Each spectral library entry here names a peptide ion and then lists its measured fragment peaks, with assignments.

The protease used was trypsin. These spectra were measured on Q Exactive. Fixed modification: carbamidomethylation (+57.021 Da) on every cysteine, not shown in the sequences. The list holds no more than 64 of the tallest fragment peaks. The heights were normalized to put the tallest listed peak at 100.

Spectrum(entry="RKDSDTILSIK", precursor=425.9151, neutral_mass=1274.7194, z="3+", msms=[(101.072,2),(102.056,7),(110.072,9),(112.088,5,"imm R-NH3"),(116.071,2),(119.050,3),(120.081,5),(129.103,28,"y1-H2O"),(130.087,22,"y1-NH3"),(136.076,100),(141.103,5),(147.113,25,"y1"),(157.134,11),(158.092,5),(169.097,4),(169.133,4),(173.129,12),(175.119,23),(183.113,2),(187.145,13),(197.129,2),(201.123,7),(215.140,7),(235.144,48),(237.134,5),(249.160,5),(250.645,5),(260.197,9,"y2"),(263.140,11),(286.151,4),(296.198,4),(303.177,3),(318.193,10),(336.204,13),(338.180,4),(343.166,5,"b6-H2O(2+)"),(347.230,11,"y3"),(355.208,5),(394.718,5),(395.208,7),(400.229,6,"b3"),(402.246,7),(412.232,35),(419.205,2),(460.315,14,"y4"),(476.231,20),(491.269,2),(500.286,13),(501.315,16),(525.315,74),(571.319,4),(573.398,2,"y5"),(589.315,25),(602.295,12,"b5"),(609.301,3),(659.302,2),(668.370,7),(675.338,6),(685.328,10,"b6-H2O"),(688.378,19),(703.338,6,"b6"),(752.374,3),(770.414,13),(816.421,2,"b7")])
Posterior probability: 99%

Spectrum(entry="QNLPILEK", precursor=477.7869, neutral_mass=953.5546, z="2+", msms=[(101.071,20,"a1"),(102.056,11,"imm E"),(120.081,16),(129.066,6),(129.103,58,"y1-H2O"),(130.087,43,"y1-NH3"),(136.076,19),(143.118,8),(147.113,60,"y1"),(155.082,5),(157.134,19),(171.113,6),(175.120,18),(177.103,6),(181.061,25),(183.113,4),(183.150,68),(185.130,7),(185.165,63),(197.104,12),(198.088,24),(199.181,14),(200.140,6),(209.056,13),(211.145,73),(213.160,61),(215.139,11),(216.099,11),(222.124,5),(225.099,45,"b2-H2O"),(226.083,29,"b2-NH3"),(227.176,7),(240.135,17),(242.150,10),(243.109,19,"b2"),(243.135,13),(258.146,53,"y2-H2O"),(276.156,36,"y2"),(284.198,14),(286.150,8),(294.146,18),(303.178,5),(311.172,8),(324.230,32,"internal LPI"),(338.183,33,"b3-H2O"),(339.177,8),(353.219,6),(373.182,10),(389.240,55,"y3"),(390.202,9),(435.237,14,"b4-H2O"),(453.273,19,"internal PILE"),(502.325,15,"y4"),(503.297,8),(548.322,32,"b5-H2O"),(560.317,68),(599.379,80,"y5"),(661.402,9,"b6-H2O"),(673.402,35),(712.460,9,"y6"),(744.439,100),(781.389,16),(857.520,11),(936.549,6)])
Posterior probability: 99%

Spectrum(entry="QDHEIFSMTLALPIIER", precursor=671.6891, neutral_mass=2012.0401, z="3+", msms=[(102.055,4,"imm E"),(104.053,12,"imm M"),(120.081,23,"imm F"),(130.086,3),(147.113,2),(173.129,8),(175.119,15,"y1"),(183.149,13,"internal LP-CO"),(185.129,2,"internal LA"),(197.577,2),(199.109,2),(199.180,3),(201.126,4),(211.144,9,"internal LP"),(213.160,2),(214.087,19),(215.140,3,"internal TL"),(274.361,3),(294.180,4),(295.112,4),(302.117,7),(309.831,2),(312.156,2),(312.190,3),(315.155,3),(315.373,2),(324.229,4,"internal LPI"),(381.152,4,"b3"),(417.243,5,"y3"),(425.278,4),(483.486,3),(510.194,5,"b4"),(527.719,2),(536.231,7,"b9-H2O(2+)"),(560.242,3),(589.364,4),(595.271,3),(623.278,10,"b5"),(627.383,100,"y5"),(740.465,13,"y6"),(741.455,4),(770.335,7,"b6"),(788.505,3),(811.503,34,"y7"),(831.532,5),(839.363,6,"b7-H2O"),(845.415,4),(857.373,5,"b7"),(886.345,4),(925.573,5),(1053.427,7),(1071.431,5),(1073.483,5)])
Posterior probability: 99%

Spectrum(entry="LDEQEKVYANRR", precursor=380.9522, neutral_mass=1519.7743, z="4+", msms=[(101.070,24,"imm Q"),(102.056,29,"imm E"),(110.072,35),(112.087,14,"imm R-NH3"),(127.087,23),(129.066,23),(129.103,88),(130.087,14),(136.076,34,"imm Y"),(147.113,19),(155.082,21),(173.128,7),(175.119,50,"y1"),(181.061,34),(183.113,7),(195.077,7),(197.129,12),(199.072,12),(201.123,7,"a2"),(204.118,6),(212.104,11),(217.082,55,"internal DE-CO"),(233.128,7),(240.099,16,"internal EQ-H2O"),(240.135,23),(245.077,16,"internal DE"),(258.109,5,"internal EQ"),(277.121,6),(280.140,14),(310.176,12),(368.121,8),(386.202,6,"internal QEK"),(387.190,6),(407.230,9),(428.235,8,"y3-NH3"),(439.160,13),(464.250,30),(468.245,7),(499.274,22,"y4-NH3"),(510.195,12),(515.282,9),(523.264,19),(553.234,6),(573.313,7,"y9-H2O(2+)"),(581.235,19),(619.334,8),(662.339,47,"y5-NH3"),(679.361,63,"y5"),(761.408,17,"y6-NH3"),(762.402,10),(778.434,84,"y6"),(889.501,14,"y7-NH3"),(906.528,79,"y7"),(1017.560,34,"y8-H2O"),(1033.592,9),(1035.574,100,"y8"),(1128.598,14),(1129.585,22),(1145.606,35),(1146.612,98,"y9-NH3"),(1163.629,60,"y9"),(1239.624,9),(1257.635,33),(1274.666,29,"y10-H2O")])
Posterior probability: 99%